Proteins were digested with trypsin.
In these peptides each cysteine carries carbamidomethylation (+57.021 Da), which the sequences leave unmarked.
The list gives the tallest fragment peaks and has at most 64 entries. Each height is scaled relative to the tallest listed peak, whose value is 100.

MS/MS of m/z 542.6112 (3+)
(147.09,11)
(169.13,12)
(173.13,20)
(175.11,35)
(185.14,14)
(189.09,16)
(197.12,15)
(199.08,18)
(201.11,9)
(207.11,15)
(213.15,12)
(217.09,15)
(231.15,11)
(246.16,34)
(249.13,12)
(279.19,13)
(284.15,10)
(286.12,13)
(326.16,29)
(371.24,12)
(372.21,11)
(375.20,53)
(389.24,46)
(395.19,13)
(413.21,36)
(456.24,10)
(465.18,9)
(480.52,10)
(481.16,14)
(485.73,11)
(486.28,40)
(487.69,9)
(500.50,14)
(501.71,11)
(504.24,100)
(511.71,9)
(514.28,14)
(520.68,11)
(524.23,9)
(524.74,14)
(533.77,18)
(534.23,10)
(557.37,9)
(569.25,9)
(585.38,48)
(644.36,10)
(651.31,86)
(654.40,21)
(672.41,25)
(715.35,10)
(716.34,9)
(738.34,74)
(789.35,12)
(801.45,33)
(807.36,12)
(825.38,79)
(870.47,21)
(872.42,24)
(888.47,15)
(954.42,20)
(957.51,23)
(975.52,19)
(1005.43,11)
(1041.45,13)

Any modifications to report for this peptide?
None.

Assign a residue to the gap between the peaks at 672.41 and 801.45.
The observed gap, 129.04, agrees with the residue mass of glutamate (E), 129.04.

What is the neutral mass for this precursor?
1624.812 Da, found by subtracting 1.00728 from the m/z and multiplying the difference by 3.

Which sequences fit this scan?
KLFPVSESSFEEAR
Probability: 0.99
Runners-up: -

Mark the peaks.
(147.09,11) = n/a
(169.13,12) = n/a
(173.13,20) = n/a
(175.11,35) = n/a
(185.14,14) = n/a
(189.09,16) = n/a
(197.12,15) = n/a
(199.08,18) = n/a
(201.11,9) = n/a
(207.11,15) = n/a
(213.15,12) = n/a
(217.09,15) = n/a
(231.15,11) = n/a
(246.16,34) = y2
(249.13,12) = n/a
(279.19,13) = n/a
(284.15,10) = n/a
(286.12,13) = n/a
(326.16,29) = y5(2+)
(371.24,12) = b3-H2O
(372.21,11) = n/a
(375.20,53) = y3
(389.24,46) = n/a
(395.19,13) = n/a
(413.21,36) = int(PVSE)
(456.24,10) = n/a
(465.18,9) = n/a
(480.52,10) = n/a
(481.16,14) = n/a
(485.73,11) = n/a
(486.28,40) = n/a
(487.69,9) = n/a
(500.50,14) = n/a
(501.71,11) = n/a
(504.24,100) = y4
(511.71,9) = n/a
(514.28,14) = n/a
(520.68,11) = n/a
(524.23,9) = n/a
(524.74,14) = n/a
(533.77,18) = n/a
(534.23,10) = n/a
(557.37,9) = n/a
(569.25,9) = n/a
(585.38,48) = b5
(644.36,10) = n/a
(651.31,86) = y5
(654.40,21) = b6-H2O
(672.41,25) = b6
(715.35,10) = n/a
(716.34,9) = n/a
(738.34,74) = y6
(789.35,12) = n/a
(801.45,33) = b7
(807.36,12) = y7-H2O
(825.38,79) = y7
(870.47,21) = b8-H2O
(872.42,24) = n/a
(888.47,15) = n/a
(954.42,20) = y8
(957.51,23) = b9-H2O
(975.52,19) = b9
(1005.43,11) = n/a
(1041.45,13) = y9

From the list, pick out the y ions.
y2, y3, y4, y5, y6, y7, y8 and y9.

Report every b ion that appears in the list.
b5, b6, b7 and b9.

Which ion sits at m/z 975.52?
The peak at m/z 975.52 is b9: the first 9 residues (KLFPVSESS), charge 1+.